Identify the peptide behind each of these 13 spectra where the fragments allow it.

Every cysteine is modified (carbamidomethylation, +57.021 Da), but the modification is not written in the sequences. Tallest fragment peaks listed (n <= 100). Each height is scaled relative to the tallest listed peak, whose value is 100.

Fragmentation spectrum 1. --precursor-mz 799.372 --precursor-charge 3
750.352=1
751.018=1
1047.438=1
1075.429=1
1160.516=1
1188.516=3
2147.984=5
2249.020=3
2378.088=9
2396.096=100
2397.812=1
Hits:
  FTDDDKTDHLSWEW[+31.9898]NLTIK (0.20)
  FTDDDKTDHLSW[+31.9898]EWNLTIK (0.20)
The site of the modification is ambiguous.
Observed mass: 2395.094 Da
Fragment annotation for the first candidate: 2147.984 (y(17)); 2249.020 (y(18)); 750.352 (y(18)+++); 1075.429 (b(9)); 1188.516 (b(10)); 1047.438 (a(9)); 1160.516 (a(10)); 2396.096 (prec)

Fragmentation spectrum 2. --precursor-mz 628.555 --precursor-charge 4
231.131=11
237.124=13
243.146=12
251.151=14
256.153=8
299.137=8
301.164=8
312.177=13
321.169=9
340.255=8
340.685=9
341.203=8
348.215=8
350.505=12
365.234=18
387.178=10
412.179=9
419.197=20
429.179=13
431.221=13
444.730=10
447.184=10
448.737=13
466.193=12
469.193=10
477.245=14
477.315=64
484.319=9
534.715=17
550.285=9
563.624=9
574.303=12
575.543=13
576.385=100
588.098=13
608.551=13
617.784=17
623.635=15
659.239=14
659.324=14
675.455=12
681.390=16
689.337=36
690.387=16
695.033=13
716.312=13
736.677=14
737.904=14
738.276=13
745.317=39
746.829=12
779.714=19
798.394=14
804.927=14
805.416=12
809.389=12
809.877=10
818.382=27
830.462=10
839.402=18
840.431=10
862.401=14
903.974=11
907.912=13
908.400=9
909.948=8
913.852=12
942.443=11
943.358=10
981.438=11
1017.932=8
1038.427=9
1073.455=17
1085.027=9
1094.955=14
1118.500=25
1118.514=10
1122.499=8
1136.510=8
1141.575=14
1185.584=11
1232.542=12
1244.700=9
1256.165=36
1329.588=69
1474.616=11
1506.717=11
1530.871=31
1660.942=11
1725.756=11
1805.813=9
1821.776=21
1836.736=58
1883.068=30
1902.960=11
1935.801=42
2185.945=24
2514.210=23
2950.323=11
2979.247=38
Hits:
  HLILVVN[-17.0265]YSCPNHYEDYVHR (0.70)
Observed mass: 2510.191 Da
Fragment annotation: 312.177 (y(2)); 574.303 (y(4)); 689.337 (y(5)); 818.382 (y(6)); 981.438 (y(7)); 1118.500 (y(8)); 1232.542 (y(9)); 1329.588 (y(10)); 745.317 (y(11)++); 1836.736 (y(14)); 1935.801 (y(15)); 1017.932 (y(16)++); 251.151 (b(2)); 477.315 (b(4)); 576.385 (b(5)); 675.455 (b(6)); 1122.499 (y(18)-NH3++); 1805.813 (b(15)-NH3); 447.184 (VN[-17.0265]YS internal)

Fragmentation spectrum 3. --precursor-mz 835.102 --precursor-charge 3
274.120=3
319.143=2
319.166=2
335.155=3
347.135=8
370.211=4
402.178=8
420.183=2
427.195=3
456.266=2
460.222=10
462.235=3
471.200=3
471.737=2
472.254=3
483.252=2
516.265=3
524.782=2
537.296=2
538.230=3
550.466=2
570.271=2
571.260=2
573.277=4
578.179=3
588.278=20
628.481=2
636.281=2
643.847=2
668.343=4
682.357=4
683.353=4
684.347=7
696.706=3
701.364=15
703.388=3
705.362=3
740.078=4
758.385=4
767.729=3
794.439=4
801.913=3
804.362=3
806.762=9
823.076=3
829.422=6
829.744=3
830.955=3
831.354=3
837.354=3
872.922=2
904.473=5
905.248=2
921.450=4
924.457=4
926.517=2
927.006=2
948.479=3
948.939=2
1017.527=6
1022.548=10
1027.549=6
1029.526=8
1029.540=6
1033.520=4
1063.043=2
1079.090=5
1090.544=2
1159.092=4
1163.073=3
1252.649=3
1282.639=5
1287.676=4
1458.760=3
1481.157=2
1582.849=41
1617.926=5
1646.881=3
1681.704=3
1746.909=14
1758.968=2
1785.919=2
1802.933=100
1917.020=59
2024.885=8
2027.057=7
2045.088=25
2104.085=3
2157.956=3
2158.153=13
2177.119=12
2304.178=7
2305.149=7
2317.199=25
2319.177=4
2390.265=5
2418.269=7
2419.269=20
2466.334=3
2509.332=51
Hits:
  SVCLQIGYPTVASVPHSIINGYK (0.90)
Mods: only the fixed ones
Theoretical neutral mass: 2502.2941 Da
Intensity explained: 42%
Observed mass: 2502.284 Da
Residues whose order the peaks leave open: S1-V2, P9-H16, S17-K23
Fragment annotation: 794.439 (y(7)); 1582.849 (y(15)); 1802.933 (y(17)); 1022.548 (y(19)++); 1079.090 (y(20)++); 2317.199 (y(21)); 1159.092 (y(21)++); 347.135 (b(3)); 460.222 (b(4)); 588.278 (b(5)); 701.364 (b(6)); 758.385 (b(7)); 921.450 (b(8)); 1785.919 (y(17)-NH3); 2027.057 (y(19)-NH3); 570.271 (b(5)-H2O); 571.260 (b(5)-NH3); 683.353 (b(6)-H2O); 684.347 (b(6)-NH3); 2177.119 (b(21)-NH3); 319.143 (a(3)); 829.422 (prec-NH3+++); 274.120 (CL internal); 402.178 (CLQ internal); 462.235 (QIGY internal)

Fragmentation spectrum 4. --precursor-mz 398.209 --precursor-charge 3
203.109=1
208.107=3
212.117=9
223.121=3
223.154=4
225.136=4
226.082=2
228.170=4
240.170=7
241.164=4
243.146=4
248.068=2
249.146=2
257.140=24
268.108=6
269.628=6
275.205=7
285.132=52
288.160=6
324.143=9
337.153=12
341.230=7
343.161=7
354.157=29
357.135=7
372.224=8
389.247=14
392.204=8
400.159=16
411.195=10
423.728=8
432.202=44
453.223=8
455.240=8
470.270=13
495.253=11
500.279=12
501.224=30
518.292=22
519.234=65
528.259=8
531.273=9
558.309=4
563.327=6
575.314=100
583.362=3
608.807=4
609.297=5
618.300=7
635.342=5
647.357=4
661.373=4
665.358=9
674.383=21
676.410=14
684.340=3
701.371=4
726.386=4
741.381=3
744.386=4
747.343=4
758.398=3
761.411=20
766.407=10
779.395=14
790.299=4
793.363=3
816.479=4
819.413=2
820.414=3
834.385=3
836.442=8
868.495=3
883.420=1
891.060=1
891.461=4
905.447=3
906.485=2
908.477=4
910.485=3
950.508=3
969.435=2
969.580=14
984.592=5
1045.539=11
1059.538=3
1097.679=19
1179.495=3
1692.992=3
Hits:
  FHFSVGENKK (0.99)
Mods: none
Theoretical neutral mass: 1191.6037 Da
Intensity explained: 53%
Observed mass: 1191.605 Da
Residues whose order the peaks leave open: none
Fragment annotation: 275.205 (y(2)); 389.247 (y(3)); 518.292 (y(4)); 575.314 (y(5)); 288.160 (y(5)++); 674.383 (y(6)); 761.411 (y(7)); 908.477 (y(8)); 1045.539 (y(9)); 285.132 (b(2)); 432.202 (b(3)); 519.234 (b(4)); 618.300 (b(5)); 372.224 (y(3)-NH3); 500.279 (y(4)-H2O); 744.386 (y(7)-NH3); 891.461 (y(8)-NH3); 501.224 (b(4)-H2O); 257.140 (a(2)); 392.204 (prec-H2O+++); 243.146 (NK internal)

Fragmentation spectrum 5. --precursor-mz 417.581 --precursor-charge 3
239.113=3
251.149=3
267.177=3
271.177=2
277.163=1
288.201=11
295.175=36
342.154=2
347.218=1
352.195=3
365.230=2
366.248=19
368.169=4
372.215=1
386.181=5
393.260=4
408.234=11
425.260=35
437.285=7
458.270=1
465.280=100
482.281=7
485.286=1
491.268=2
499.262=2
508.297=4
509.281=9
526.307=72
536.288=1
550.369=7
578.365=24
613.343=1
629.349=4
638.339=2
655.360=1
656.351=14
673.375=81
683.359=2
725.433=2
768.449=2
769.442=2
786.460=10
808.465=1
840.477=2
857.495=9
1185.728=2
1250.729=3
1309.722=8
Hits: none found
Observed mass: 1249.721 Da

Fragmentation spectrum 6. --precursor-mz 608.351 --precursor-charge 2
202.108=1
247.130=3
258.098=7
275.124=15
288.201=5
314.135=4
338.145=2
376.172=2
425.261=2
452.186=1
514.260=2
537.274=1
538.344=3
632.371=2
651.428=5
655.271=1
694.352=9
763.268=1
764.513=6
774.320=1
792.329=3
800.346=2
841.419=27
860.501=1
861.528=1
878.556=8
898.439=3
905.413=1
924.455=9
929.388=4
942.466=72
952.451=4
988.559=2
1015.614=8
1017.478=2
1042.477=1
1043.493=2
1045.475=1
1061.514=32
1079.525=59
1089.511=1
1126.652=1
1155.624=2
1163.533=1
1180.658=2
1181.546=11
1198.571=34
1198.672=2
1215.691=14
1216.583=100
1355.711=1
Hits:
  AEHNLLLHLR (0.90)
Mods: none
Theoretical neutral mass: 1214.6884 Da
Intensity explained: 12%
Observed mass: 1214.687 Da
Residues whose order the peaks leave open: A1-E2, L9-R10
Fragment annotation: 288.201 (y(2)); 425.261 (y(3)); 538.344 (y(4)); 651.428 (y(5)); 764.513 (y(6)); 878.556 (y(7)); 1015.614 (y(8)); 338.145 (b(3)); 452.186 (b(4)); 861.528 (y(7)-NH3); 1126.652 (y(9)-H2O); 1215.691 (prec)

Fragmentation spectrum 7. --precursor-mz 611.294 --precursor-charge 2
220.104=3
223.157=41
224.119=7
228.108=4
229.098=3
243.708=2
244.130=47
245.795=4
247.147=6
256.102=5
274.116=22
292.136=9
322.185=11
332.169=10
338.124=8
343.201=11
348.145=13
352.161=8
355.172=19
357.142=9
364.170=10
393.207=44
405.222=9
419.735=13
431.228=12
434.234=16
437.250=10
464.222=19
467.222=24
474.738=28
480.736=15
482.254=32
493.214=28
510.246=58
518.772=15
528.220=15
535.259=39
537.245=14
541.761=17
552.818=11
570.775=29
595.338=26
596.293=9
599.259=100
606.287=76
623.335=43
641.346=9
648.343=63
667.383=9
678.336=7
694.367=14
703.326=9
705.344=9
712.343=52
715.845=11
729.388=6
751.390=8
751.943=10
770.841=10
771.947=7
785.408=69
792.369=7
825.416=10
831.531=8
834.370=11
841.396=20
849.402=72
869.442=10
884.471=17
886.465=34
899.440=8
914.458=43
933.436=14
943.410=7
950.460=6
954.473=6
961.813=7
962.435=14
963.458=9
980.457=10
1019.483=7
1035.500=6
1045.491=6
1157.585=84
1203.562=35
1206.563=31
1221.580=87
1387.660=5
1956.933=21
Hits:
  WSVHIAM[+15.9949]HPQ (0.99)
Mods: oxidation on M7
Theoretical neutral mass: 1220.5761 Da
Intensity explained: 46%
Observed mass: 1220.573 Da
Residues whose order the peaks leave open: P9-Q10
Fragment annotation: 244.130 (y(2)); 528.220 (y(4)); 599.259 (y(5)); 712.343 (y(6)); 849.402 (y(7)); 474.738 (y(8)++); 1035.500 (y(9)); 274.116 (b(2)); 510.246 (b(4)); 623.335 (b(5)); 694.367 (b(6)); 841.396 (b(7)); 464.222 (y(4)-CH4SO); 535.259 (y(5)-CH4SO); 648.343 (y(6)-CH4SO); 785.408 (y(7)-CH4SO); 884.471 (y(8)-CH4SO); 355.172 (b(3)-H2O); 914.458 (b(8)-CH4SO); 1221.580 (prec); 322.185 (HIA internal); 437.250 (SVHI internal)

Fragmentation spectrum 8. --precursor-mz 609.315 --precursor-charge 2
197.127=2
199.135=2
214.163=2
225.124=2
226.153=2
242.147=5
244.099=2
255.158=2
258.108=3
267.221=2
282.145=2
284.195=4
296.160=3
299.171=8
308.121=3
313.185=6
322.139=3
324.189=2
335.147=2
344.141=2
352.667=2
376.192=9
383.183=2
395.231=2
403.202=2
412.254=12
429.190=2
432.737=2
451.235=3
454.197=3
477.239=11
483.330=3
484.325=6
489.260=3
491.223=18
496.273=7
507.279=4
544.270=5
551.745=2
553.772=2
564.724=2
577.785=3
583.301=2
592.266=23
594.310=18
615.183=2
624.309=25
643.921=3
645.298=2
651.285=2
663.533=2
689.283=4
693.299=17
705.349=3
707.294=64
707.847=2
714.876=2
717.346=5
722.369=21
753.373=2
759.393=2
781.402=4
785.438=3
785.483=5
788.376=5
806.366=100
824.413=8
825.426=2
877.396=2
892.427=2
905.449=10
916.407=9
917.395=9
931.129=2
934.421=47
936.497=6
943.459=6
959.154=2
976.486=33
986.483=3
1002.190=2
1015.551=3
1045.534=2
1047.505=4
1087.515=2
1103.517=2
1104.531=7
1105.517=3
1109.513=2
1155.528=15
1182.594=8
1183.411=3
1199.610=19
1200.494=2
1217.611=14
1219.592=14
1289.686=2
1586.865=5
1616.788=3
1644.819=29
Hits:
  LGIQVDTDGSGR (0.90)
Mods: none
Theoretical neutral mass: 1216.6048 Da
Intensity explained: 46%
Observed mass: 1216.615 Da
Residues whose order the peaks leave open: G9-S10, G11-R12
Fragment annotation: 376.192 (y(4)); 491.223 (y(5)); 592.266 (y(6)); 707.294 (y(7)); 806.366 (y(8)); 934.421 (y(9)); 1047.505 (y(10)); 1104.531 (y(11)); 284.195 (b(3)); 412.254 (b(4)); 986.483 (b(10)); 689.283 (y(7)-H2O); 916.407 (y(9)-H2O); 917.395 (y(9)-NH3); 1087.515 (y(11)-NH3); 395.231 (b(4)-NH3); 824.413 (b(8)-H2O); 1217.611 (prec); 242.147 (IQ internal); 299.171 (GIQ internal)

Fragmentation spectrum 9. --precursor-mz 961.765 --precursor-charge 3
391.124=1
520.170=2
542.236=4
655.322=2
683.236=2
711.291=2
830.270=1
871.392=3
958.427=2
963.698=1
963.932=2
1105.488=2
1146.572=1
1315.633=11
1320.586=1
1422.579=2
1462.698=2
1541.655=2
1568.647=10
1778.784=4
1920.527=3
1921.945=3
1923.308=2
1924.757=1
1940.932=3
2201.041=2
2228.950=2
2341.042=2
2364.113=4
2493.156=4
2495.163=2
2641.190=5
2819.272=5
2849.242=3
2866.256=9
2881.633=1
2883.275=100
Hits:
  DQMEYM[+31.9898]LQNHVFPLFSSELGYM[+15.9949]R (0.20)
  DQM[+31.9898]EYMLQNHVFPLFSSELGYM[+15.9949]R (0.20)
The site of the modification is ambiguous.
Observed mass: 2882.273 Da
Fragment annotation for the first candidate: 542.236 (y(4)); 655.322 (y(5)); 871.392 (y(7)); 958.427 (y(8)); 1105.488 (y(9)); 1315.633 (y(11)); 1462.698 (y(12)); 1940.932 (y(16)); 1320.586 (y(21)++); 830.270 (b(6)); 711.291 (b(11)++); 1568.647 (b(12)); 1778.784 (b(14)); 2228.950 (b(18)); 2883.275 (prec)

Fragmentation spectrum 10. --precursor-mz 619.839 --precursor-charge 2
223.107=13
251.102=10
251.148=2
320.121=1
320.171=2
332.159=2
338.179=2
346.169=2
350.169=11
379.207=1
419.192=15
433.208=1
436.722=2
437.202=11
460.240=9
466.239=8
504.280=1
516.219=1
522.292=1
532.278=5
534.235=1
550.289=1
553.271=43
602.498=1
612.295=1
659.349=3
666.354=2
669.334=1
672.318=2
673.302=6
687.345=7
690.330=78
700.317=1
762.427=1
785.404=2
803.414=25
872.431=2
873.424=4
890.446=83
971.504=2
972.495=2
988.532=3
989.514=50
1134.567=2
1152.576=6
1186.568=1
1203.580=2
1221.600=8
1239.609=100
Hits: unassigned
Observed mass: 1237.663 Da

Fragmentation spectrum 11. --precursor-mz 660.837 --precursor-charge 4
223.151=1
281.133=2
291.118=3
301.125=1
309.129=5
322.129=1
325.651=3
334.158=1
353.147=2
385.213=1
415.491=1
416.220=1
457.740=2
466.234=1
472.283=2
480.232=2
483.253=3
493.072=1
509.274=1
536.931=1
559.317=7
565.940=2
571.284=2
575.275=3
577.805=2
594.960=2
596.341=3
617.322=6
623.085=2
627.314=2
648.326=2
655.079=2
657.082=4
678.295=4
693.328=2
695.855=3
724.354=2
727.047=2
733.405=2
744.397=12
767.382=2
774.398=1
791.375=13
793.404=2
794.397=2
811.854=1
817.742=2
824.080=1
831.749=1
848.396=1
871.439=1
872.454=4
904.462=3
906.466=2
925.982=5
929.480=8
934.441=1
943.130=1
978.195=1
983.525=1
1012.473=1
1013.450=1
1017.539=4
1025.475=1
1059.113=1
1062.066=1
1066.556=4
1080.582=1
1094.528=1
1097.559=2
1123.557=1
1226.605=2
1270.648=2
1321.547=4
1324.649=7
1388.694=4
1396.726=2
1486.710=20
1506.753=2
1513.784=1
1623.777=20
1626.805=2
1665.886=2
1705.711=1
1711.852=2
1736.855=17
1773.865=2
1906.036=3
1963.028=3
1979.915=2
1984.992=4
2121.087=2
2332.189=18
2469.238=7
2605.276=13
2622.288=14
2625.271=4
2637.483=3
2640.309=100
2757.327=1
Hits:
  GNHPNSAIILHYAWHGQGQSPSIR (0.99)
Mods: none
Theoretical neutral mass: 2639.3106 Da
Intensity explained: 63%
Observed mass: 2639.319 Da
Residues whose order the peaks leave open: G1-N2, P4-N5, S6-A7, Y12-A13, W14-H15, G18-Q19, P21-R24
Fragment annotation: 472.283 (y(4)); 559.317 (y(5)); 744.397 (y(7)); 872.454 (y(8)); 929.480 (y(9)); 1486.710 (y(13)); 1623.777 (y(14)); 1736.855 (y(15)); 617.322 (y(16)+++); 1963.028 (y(17)); 2121.087 (y(19)); 2332.189 (y(21)); 2469.238 (y(22)); 309.129 (b(3)); 678.295 (b(7)); 791.375 (b(8)); 904.462 (b(9)); 1017.539 (b(10)); 509.274 (b(10)++); 577.805 (b(11)++); 1388.694 (b(13)); 1711.852 (b(15)); 571.284 (b(15)+++); 1226.605 (y(22)-NH3++); 291.118 (b(3)-H2O); 281.133 (a(3)); 2640.309 (prec); 483.253 (PNSAI internal); 596.341 (PNSAII internal)

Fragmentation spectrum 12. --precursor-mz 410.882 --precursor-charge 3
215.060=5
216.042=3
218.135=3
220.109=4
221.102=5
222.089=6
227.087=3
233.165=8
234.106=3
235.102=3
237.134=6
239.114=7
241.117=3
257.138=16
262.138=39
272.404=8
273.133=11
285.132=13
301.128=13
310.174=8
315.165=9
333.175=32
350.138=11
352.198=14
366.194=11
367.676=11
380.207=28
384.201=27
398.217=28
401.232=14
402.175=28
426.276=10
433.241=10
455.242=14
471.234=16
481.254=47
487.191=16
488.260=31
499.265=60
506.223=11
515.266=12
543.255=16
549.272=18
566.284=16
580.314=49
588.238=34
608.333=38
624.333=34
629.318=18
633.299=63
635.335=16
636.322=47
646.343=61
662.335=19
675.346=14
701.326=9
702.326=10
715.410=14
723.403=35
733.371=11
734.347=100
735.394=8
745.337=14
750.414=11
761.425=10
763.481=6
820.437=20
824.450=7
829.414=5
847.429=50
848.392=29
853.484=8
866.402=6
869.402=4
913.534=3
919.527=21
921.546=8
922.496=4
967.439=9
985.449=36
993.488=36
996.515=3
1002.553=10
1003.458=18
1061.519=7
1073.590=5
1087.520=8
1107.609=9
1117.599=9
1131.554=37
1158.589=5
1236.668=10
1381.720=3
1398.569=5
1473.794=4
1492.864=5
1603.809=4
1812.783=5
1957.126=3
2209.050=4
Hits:
  VHFLTHYADK (0.99)
Mods: none
Theoretical neutral mass: 1229.6193 Da
Intensity explained: 36%
Observed mass: 1229.624 Da
Residues whose order the peaks leave open: D9-K10
Fragment annotation: 262.138 (y(2)); 333.175 (y(3)); 633.299 (y(5)); 734.347 (y(6)); 367.676 (y(6)++); 847.429 (y(7)); 1131.554 (y(9)); 566.284 (y(9)++); 237.134 (b(2)); 384.201 (b(3)); 735.394 (b(6)); 315.165 (y(3)-H2O); 829.414 (y(7)-H2O); 366.194 (b(3)-H2O); 580.314 (b(5)-H2O); 352.198 (LTH internal); 398.217 (HFL internal); 402.175 (THY internal); 487.191 (HYAD internal); 499.265 (HFLT internal)

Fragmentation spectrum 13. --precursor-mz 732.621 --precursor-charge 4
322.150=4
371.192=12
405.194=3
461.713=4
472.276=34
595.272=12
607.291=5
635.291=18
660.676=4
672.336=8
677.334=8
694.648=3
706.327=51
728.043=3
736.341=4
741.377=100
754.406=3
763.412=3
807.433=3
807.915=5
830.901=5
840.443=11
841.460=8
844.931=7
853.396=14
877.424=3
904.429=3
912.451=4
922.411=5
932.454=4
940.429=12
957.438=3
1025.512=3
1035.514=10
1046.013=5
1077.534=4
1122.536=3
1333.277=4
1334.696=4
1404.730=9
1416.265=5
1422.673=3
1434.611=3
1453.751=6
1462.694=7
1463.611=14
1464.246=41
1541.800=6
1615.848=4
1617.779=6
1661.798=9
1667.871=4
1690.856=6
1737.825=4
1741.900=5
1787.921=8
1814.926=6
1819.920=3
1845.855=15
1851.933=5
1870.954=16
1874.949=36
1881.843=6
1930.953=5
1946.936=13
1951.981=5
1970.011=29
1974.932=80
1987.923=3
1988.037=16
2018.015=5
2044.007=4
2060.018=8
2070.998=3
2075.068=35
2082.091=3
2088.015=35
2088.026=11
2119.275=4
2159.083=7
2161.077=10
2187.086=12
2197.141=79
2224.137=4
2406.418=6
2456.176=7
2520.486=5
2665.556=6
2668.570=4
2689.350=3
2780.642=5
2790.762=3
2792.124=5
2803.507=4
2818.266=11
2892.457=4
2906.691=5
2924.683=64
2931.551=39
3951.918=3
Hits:
  T[-18.0106]HTQGQAFSLSVFHHWQIVPGDPLDK (0.45)
  THT[-18.0106]QGQAFSLSVFHHWQIVPGDPLDK (0.40)
The site of the modification is ambiguous.
Observed mass: 2926.455 Da
Fragment annotation for the first candidate: 472.276 (y(4)); 741.377 (y(7)); 371.192 (y(7)++); 840.443 (y(8)); 1404.730 (y(12)); 844.931 (y(14)++); 1787.921 (y(15)); 1874.949 (y(16)); 1988.037 (y(17)); 2075.068 (y(18)); 322.150 (b(3)); 635.291 (b(6)); 706.327 (b(7)); 853.396 (b(8)); 940.429 (b(9)); 830.901 (b(15)++); 1974.932 (b(17)); 2088.015 (b(18)); 2187.086 (b(19)); 2456.176 (b(22)); 1970.011 (y(17)-H2O); 2689.350 (y(24)-H2O); 922.411 (b(9)-H2O); 461.713 (b(9)-H2O++); 1122.536 (b(11)-H2O); 2070.998 (b(18)-NH3); 607.291 (a(6)); 1946.936 (a(17)); 2060.018 (a(18)); 2159.083 (a(19)); 595.272 (PGDPLD internal)

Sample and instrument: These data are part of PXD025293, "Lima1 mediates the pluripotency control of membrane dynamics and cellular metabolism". Taxon: Mus musculus. Proteins were proteolysed with trypsin. Data acquired on timsTOF Pro. Fragment peaks have been charge-reduced to 1+ wherever their charge could be determined.